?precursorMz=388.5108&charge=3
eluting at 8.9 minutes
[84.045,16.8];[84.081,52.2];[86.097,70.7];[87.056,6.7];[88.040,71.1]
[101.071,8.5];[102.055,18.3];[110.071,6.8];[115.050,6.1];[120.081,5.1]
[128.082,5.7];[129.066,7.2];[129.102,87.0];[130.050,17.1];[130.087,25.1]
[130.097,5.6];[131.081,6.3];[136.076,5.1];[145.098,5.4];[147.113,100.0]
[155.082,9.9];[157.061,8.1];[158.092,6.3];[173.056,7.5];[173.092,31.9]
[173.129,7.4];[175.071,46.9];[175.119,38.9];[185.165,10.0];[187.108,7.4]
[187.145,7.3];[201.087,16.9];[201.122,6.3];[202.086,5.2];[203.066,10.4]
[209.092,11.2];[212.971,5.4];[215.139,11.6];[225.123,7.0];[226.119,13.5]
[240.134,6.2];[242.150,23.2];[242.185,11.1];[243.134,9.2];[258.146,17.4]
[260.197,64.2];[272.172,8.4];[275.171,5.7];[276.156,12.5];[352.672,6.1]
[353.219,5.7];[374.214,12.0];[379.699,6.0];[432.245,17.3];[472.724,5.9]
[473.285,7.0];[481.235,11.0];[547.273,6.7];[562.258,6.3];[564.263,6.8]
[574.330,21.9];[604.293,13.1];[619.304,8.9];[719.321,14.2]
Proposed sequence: DSNKDGDGDLK - confident
Chemical formula: C45H74N14O22; Theoretical neutral mass: 1162.5102 Da; Precursor mass error: +0.3 ppm; Intensity explained: 56%; Backbone bonds with an ion: 7 of 10; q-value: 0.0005; Organism: Bos taurus; Residues the ladder does not order: D1-S2, N3-K4, G8-D9
Labelled peaks: y1+ = 147.11 | y1-H2O+ = 129.10 | a1+ = 88.04 | imm L/I = 86.10 | y2+ = 260.20 | imm K-NH3 = 84.08 | a2+ = 175.07 | y1-NH3+ = 130.09 | y4+ = 432.25 | y7+ = 719.32 | y6+ = 604.29 | y2-H2O+ = 242.19 | y9++ = 481.24 | b2+ = 203.07 | DG internal = 173.06 | y5+ = 547.27 | imm N = 87.06 | y9-NH3++ = 472.72

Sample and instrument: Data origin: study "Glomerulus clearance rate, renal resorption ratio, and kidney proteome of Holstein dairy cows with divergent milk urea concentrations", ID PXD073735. Sampled organism(s): Bos taurus. The sample: strain: German Holstein; material: kidney cortex and medulla; medium: total mixed ration, 15% crude protein. Cleavage enzyme: trypsin. What were the spectra measured on? Q Exactive HF.